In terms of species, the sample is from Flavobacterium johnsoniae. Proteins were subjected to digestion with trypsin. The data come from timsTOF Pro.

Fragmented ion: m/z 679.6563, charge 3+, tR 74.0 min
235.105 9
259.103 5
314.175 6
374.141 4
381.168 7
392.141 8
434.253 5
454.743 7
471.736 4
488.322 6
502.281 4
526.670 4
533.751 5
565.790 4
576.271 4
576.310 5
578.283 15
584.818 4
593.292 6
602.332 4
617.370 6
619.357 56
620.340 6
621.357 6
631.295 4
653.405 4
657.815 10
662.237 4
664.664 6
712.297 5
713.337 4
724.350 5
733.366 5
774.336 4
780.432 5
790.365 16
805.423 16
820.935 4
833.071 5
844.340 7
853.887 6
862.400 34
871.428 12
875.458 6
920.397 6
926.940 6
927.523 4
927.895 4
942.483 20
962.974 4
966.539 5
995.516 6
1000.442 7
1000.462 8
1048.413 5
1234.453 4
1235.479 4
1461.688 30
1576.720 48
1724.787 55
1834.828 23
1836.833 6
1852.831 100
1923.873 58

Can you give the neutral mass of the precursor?
From (m/z − 1.00728) × 3 we get 2035.947 Da.

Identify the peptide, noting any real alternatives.
LAEFDFEGWHADPYIAR, probability 0.99

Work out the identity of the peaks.
1852.831 = y15; 1923.873 = y16; 619.357 = y5; 1576.720 = y13; 862.400 = y14 2+; 1461.688 = y12; 1834.828 = y15-H2O; 942.483 = y8; 805.423 = y7; 657.815 = y11 2+; 381.168 = internal GWH; 853.887 = y14-NH3 2+; 314.175 = b3; 593.292 = y10 2+; 471.736 = y8 2+; 576.271 = b5; 602.332 = y5-NH3

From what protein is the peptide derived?
Peptidase family M1 (SAMN05444388_101750, A0A1M5H924), residues 205 to 221 (not unique: other genes encoding it, 1).